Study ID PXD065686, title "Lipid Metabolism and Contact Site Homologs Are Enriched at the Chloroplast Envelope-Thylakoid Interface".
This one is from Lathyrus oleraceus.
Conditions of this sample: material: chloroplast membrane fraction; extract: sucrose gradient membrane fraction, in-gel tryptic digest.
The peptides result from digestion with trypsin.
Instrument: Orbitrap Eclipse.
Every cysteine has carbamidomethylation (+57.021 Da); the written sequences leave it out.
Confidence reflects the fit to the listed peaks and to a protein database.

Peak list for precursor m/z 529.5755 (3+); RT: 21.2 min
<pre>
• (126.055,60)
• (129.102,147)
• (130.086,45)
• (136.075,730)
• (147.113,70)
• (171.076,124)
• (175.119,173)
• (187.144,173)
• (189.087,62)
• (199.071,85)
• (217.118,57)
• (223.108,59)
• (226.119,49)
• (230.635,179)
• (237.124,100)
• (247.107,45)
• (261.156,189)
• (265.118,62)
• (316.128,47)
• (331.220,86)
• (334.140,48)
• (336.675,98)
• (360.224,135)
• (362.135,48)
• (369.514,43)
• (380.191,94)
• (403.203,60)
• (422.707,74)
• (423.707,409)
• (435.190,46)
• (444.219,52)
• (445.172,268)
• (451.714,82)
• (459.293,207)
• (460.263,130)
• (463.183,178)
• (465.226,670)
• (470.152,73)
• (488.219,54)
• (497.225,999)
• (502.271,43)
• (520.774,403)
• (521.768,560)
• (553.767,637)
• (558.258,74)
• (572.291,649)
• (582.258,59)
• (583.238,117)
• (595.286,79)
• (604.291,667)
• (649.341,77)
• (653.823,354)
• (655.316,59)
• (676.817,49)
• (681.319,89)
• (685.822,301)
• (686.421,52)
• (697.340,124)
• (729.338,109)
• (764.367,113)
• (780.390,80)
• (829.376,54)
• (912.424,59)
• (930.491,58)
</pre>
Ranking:
#1 ESYTIM(ox)SSPDERR, very high
Molecular formula: C64H103N19O26S
Error: +0.3 ppm
Matched intensity: 71%
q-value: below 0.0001
Precursor neutral mass: 1585.705 Da
Residues whose order the peaks leave open: P9-D10
Ions assigned:
136.075 → imm(Y)
175.119 → y1
189.087 → a2
199.071 → b2-H2O
230.635 → y3^2+
237.124 → internal-YT-CO
247.107 → internal-YT-H2O
265.118 → internal-YT
331.220 → y2
336.675 → y5^2+
362.135 → b3-H2O
380.191 → y6^2+
423.707 → y7^2+
435.190 → internal-IM(ox)SS
460.263 → y3
463.183 → b4-H2O
465.226 → y8-CH4SO^2+
488.219 → y8-H2O^2+
497.225 → y8^2+
521.768 → y9-CH4SO^2+
553.767 → y9^2+
558.258 → y4-NH3
572.291 → y10-CH4SO^2+
595.286 → y10-H2O^2+
604.291 → y10^2+
653.823 → y11-CH4SO^2+
655.316 → y5-NH3
676.817 → y11-H2O^2+
685.822 → y11^2+
697.340 → y12-CH4SO^2+
729.338 → y12^2+
829.376 → y7-NH3